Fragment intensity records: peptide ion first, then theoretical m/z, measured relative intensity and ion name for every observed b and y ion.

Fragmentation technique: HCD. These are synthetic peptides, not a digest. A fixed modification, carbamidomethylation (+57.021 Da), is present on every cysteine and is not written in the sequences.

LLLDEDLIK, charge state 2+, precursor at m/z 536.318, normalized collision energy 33
(147.113 5) (y1)
(227.175 41) (b2)
(260.197 7) (y2)
(340.259 2) (b3)
(373.281 6) (y3)
(423.234 2) (y7++)
(455.286 1) (b4)
(488.308 5) (y4)
(617.350 13) (y5)
(699.356 7) (b6)
(732.377 33) (y6)
(845.461 100) (y7)
(958.546 18) (y8)

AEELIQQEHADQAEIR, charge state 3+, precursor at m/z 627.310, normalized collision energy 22
(201.087 52) (b2)
(288.203 2) (y2)
(330.130 27) (b3)
(443.214 25) (b4)
(470.236 5) (y8++)
(534.757 8) (y9++)
(556.298 12) (b5)
(598.786 20) (y10++)
(662.816 67) (y11++)
(684.356 5) (b6)
(719.358 80) (y12++)
(775.900 52) (y13++)
(812.415 2) (b7)
(840.421 100) (y14++)
(904.942 2) (y15++)

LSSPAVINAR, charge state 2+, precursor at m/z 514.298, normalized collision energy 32
(175.119 3) (y1)
(201.123 10) (b2)
(246.156 2) (y2)
(360.199 14) (y3)
(370.724 100) (y7++)
(414.240 16) (y8++)
(456.245 2) (b5)
(473.283 49) (y4)
(555.314 1) (b6)
(572.352 67) (y5)
(643.389 46) (y6)
(740.441 68) (y7)
(827.473 29) (y8)
(914.505 22) (y9)

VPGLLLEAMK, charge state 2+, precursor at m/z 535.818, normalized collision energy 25
(147.113 4) (y1)
(197.128 7) (b2)
(349.190 4) (y3)
(367.234 3) (b4)
(478.233 2) (y4)
(480.318 2) (b5)
(486.283 100) (y9++)
(591.317 7) (y5)
(704.401 10) (y6)
(722.445 2) (b7)
(793.482 2) (b8)
(817.485 3) (y7)
(874.507 16) (y8)
(924.522 2) (b9)
(971.559 9) (y9)

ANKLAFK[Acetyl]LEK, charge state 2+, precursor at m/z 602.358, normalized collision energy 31
(147.113 12) (y1)
(186.087 10) (b2)
(276.155 9) (y2)
(314.182 9) (b3)
(389.229 16) (y6++)
(408.242 2) (b7++)
(427.266 27) (b4)
(498.303 8) (b5)
(509.818 36) (y8++)
(559.345 15) (y4)
(566.840 12) (y9++)
(645.372 4) (b6)
(706.413 31) (y5)
(777.451 100) (y6)
(815.477 5) (b7)
(890.535 81) (y7)
(928.561 3) (b8)
(1018.630 16) (y8)
(1057.604 2) (b9)

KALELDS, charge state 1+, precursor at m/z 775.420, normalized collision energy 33
(200.139 25) (b2)
(221.077 10) (y2)
(313.223 79) (b3)
(334.161 19) (y3)
(442.266 83) (b4)
(555.350 86) (b5)
(647.325 11) (y6)
(670.377 100) (b6)

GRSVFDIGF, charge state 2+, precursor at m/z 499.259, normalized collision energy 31
(166.086 43) (y1)
(214.130 1) (b2)
(223.108 29) (y2)
(400.230 3) (b4)
(547.299 5) (b5)
(662.326 100) (b6)
(775.410 18) (b7)
(832.431 22) (b8)

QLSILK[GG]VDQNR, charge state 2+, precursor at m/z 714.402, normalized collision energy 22
(175.119 11) (y1)
(242.150 42) (b2)
(289.162 14) (y2)
(329.182 31) (b3)
(417.220 32) (y3)
(442.266 15) (b4)
(493.773 18) (y7++)
(532.247 66) (y4)
(550.315 11) (y8++)
(555.350 12) (b5)
(593.831 50) (y9++)
(631.316 87) (y5)
(797.488 25) (b6)
(873.454 100) (y6)
(896.556 24) (b7)
(986.538 72) (y7)
(1011.583 12) (b8)
(1099.622 22) (y8)
(1186.654 78) (y9)

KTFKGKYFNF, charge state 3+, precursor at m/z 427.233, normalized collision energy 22
(166.086 91) (y1)
(230.150 2) (b2)
(253.160 2) (b4++)
(280.129 5) (y2)
(345.719 1) (b6++)
(377.218 3) (b3)
(452.240 2) (y7++)
(500.784 21) (b8++)
(505.313 6) (b4)
(525.774 3) (y8++)
(557.806 100) (b9++)
(562.335 1) (b5)
(576.298 25) (y9++)
(690.430 1) (b6)
(775.377 4) (y6)
(1000.561 1) (b8)

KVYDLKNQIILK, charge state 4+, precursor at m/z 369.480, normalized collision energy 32
(147.113 100) (y1)
(228.171 11) (b2)
(260.197 86) (y2)
(373.281 63) (y3)
(391.234 12) (b3)
(431.245 14) (b7++)
(486.365 2) (y4)
(495.274 11) (b8++)
(506.261 32) (b4)
(619.345 25) (b5)
(624.372 12) (y10++)
(747.440 14) (b6)

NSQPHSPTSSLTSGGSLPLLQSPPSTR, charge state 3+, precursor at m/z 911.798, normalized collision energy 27
(175.119 2) (y1)
(202.082 2) (b2)
(330.141 3) (b3)
(460.251 3) (y4)
(512.228 2) (b10++)
(548.311 35) (y10++)
(557.304 34) (y5)
(564.253 1) (b5)
(568.770 2) (b11++)
(604.854 5) (y11++)
(619.294 5) (b12++)
(644.336 30) (y6)
(651.284 5) (b6)
(662.810 2) (b13++)
(691.321 2) (b14++)
(719.831 6) (b15++)
(763.348 9) (b16++)
(772.395 20) (y7)
(819.890 6) (b17++)
(849.385 2) (b8)
(868.416 3) (b18++)
(885.479 15) (y8)
(924.958 4) (b19++)
(936.417 1) (b9)
(981.500 2) (b20++)
(998.563 4) (y9)
(1045.529 2) (b21++)
(1089.045 4) (b22++)
(1095.616 100) (y10)
(1136.533 6) (b11)
(1202.627 1) (y24++)
(1208.700 5) (y11)
(1237.581 5) (b12)
(1295.732 3) (y12)
(1324.613 2) (b13)
(1352.753 3) (y13)
(1381.634 1) (b14)
(1409.775 3) (y14)
(1438.656 1) (b15)
(1496.807 3) (y15)
(1525.688 2) (b16)
(1597.854 1) (y16)
(1638.772 9) (b17)

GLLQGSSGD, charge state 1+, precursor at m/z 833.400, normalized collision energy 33
(134.045 8) (y1)
(171.113 55) (b2)
(191.066 15) (y2)
(278.098 41) (y3)
(284.197 100) (b3)
(365.130 14) (y4)
(412.255 11) (b4)
(422.152 29) (y5)
(469.277 18) (b5)
(550.210 53) (y6)
(556.309 8) (b6)
(663.294 23) (y7)

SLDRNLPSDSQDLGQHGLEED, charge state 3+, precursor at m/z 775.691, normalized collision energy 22
(134.045 22) (y1)
(201.123 5) (b2)
(263.087 22) (y2)
(316.150 1) (b3)
(350.193 2) (b6++)
(392.130 13) (y3)
(398.719 6) (b7++)
(442.235 3) (b8++)
(442.691 4) (y8++)
(499.233 5) (y9++)
(499.749 9) (b9++)
(543.265 11) (b10++)
(556.746 2) (y10++)
(562.235 1) (y5)
(586.294 5) (b5)
(607.294 10) (b11++)
(620.776 3) (y11++)
(664.292 4) (y12++)
(664.807 38) (b12++)
(699.378 67) (b6)
(721.350 21) (b13++)
(749.860 4) (b14++)
(813.848 30) (y15++)
(827.353 3) (y7)
(870.390 1) (y16++)
(882.419 7) (b16++)
(883.463 6) (b8)
(884.374 37) (y8)
(910.930 10) (b17++)
(967.472 68) (b18++)
(997.458 12) (y9)
(998.490 17) (b9)
(1031.993 100) (b19++)
(1062.975 6) (y19++)
(1085.522 7) (b10)
(1096.514 22) (b20++)
(1112.485 19) (y10)
(1213.581 3) (b11)
(1240.544 3) (y11)
(1327.576 3) (y12)
(1328.608 7) (b12)
(1442.603 1) (y13)
(1529.635 2) (y14)